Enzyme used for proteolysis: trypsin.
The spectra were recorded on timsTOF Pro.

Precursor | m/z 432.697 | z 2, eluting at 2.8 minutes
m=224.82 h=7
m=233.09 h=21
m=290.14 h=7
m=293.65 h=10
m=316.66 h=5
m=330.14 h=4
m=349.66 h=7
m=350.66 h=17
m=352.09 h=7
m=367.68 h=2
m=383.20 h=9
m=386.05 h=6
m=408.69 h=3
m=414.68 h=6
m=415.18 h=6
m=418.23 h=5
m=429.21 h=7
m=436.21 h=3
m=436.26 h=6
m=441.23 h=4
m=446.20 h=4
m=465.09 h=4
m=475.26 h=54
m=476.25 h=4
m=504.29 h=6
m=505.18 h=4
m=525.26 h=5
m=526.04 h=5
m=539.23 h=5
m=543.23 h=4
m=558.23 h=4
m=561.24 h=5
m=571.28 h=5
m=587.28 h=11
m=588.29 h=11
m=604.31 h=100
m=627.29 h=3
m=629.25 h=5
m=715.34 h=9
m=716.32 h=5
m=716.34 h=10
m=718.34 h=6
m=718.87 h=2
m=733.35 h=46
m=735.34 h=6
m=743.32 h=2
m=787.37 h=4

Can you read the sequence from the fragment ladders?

Precursor record: m/z 432.697 | charge 2+ | neutral mass 863.379 Da.

y series | from C-terminus | start H2O + H+ (19.018):
y2 290.14: +271.12 = possibly D + R
y3 418.23: +128.09 = K
y4 475.26: +57.03 = G
y5 604.31: +129.05 = E
y6 733.35: +129.04 = E
Between the last y ion and the whole peptide (MH+): 131.04 = M

The steps fix MEEGK{271.12}, where a mass stands for residues that they leave open.

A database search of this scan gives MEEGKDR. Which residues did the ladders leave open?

271.12: DR, 271.128 by calculation
The peptide's calculated mass is 863.381 Da.

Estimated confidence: high
Assignments:
- 604.31: y5
- 475.26: y4
- 733.35: y6
- 233.09: a2
- 587.28: y5-NH3
- 293.65: y5-H2O^2
- 715.34: y6-H2O
- 290.14: y2
- 418.23: y3
- 716.32: y6-NH3
- 558.23: b5-NH3